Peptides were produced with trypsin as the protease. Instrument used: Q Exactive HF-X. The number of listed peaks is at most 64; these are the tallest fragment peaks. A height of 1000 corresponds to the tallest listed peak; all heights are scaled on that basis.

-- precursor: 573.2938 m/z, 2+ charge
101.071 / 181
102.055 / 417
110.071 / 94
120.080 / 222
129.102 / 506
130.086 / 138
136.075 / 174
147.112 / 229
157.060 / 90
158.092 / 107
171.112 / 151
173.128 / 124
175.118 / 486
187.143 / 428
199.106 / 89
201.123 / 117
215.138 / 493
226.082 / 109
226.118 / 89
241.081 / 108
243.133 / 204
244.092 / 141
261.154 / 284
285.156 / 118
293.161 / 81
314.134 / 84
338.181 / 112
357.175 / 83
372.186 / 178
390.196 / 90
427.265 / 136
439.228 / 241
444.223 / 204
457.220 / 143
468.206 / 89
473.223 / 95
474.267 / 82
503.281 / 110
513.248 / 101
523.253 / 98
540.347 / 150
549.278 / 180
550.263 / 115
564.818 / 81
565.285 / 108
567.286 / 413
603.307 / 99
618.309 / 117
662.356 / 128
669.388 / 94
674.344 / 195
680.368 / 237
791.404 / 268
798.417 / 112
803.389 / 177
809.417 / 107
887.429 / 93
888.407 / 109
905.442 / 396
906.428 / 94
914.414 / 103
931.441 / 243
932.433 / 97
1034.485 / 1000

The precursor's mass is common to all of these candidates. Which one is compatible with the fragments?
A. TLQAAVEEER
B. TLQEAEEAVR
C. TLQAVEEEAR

Candidate B: TLQEAEEAVR.

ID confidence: 99%
Ion assignments:
- imm(Q), 101.071
- imm(E), 102.055
- y1-NH3, 158.092
- y1, 175.118
- a2, 187.143
- b2, 215.138
- y8-H2O^2, 457.220
- y4, 474.267
- y5, 603.307
- y6, 674.344
- y7, 803.389
- y8-NH3, 914.414
- y8, 931.441